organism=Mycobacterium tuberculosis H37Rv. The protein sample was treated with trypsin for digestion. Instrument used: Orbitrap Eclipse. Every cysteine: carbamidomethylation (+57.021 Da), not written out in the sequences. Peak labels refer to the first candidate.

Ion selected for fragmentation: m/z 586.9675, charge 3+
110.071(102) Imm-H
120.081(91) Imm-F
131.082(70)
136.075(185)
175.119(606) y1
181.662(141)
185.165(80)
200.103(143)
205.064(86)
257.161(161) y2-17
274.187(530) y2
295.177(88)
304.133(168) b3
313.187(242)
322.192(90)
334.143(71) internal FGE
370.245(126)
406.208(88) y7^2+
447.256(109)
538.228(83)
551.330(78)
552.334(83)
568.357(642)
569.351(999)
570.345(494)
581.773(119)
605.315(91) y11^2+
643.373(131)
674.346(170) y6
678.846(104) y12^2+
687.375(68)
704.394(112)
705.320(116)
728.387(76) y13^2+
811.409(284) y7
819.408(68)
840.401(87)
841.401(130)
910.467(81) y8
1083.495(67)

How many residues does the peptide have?
16 residues long.

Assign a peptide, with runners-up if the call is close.
VGM[Oxidation]VFGELVHGEVDVR
Certainty: very high, 99%